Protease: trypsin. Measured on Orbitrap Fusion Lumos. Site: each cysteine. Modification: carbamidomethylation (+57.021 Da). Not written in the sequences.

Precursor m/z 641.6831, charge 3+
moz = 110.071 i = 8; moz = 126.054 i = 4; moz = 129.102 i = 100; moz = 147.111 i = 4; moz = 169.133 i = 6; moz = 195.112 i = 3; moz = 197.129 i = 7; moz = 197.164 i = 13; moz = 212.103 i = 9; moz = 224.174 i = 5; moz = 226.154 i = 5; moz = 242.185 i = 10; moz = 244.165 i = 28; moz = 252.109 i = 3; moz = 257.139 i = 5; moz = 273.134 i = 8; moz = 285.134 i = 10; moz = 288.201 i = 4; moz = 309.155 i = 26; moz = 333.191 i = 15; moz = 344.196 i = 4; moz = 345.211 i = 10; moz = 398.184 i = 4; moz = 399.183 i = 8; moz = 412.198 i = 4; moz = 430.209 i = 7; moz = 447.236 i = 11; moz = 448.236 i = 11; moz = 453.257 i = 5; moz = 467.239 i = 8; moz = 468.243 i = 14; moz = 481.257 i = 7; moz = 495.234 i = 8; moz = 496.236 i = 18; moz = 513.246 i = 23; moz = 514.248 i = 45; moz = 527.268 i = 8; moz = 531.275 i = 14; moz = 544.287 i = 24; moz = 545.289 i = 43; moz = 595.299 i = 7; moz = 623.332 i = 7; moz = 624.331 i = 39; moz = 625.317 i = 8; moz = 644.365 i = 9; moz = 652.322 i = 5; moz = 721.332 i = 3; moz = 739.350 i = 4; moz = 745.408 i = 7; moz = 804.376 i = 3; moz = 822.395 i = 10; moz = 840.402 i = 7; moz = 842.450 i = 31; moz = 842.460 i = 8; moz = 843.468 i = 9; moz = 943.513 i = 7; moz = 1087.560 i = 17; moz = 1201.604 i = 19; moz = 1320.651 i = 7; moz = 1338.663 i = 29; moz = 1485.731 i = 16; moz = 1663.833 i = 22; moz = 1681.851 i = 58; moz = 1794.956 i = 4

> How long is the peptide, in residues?
It has 18 residues.

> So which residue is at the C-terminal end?
Lysine, i.e. K.

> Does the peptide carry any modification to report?
No, nothing to report.

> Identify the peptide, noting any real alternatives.
KIPVFHNGSTPTLGETPK
Assignment confidence: very strong, 99%

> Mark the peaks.
y1+ +K (147.111); y2+ +P (244.165); y3+ +T (345.211); y5+ +GE (531.275); y6+ +L (644.365); y7+ +T (745.408); y8+ +P (842.460); y9+ +T (943.513); y11+ +GS (1087.560); y11++ (544.287); y12+ +N (1201.604); y13+ +H (1338.663); y14+ +F (1485.731); y16+ +PV (1681.851); b2+ +KI (242.185); y1-H2O+ (129.102); y2-H2O+ (226.154); y5-NH3+ (514.248); y5-H2O++ (257.139); y13-H2O+ (1320.651); y16-H2O+ (1663.833); b2-H2O+ (224.174); int(PV-CO) (169.133); int(PV) (197.129); int(HN) (252.109); int(FH) (285.134); int(PVF) (344.196); int(PVFH) (481.257); int(PVFHN) (595.299); int(PVFHNG) (652.322); Imm-H (110.071)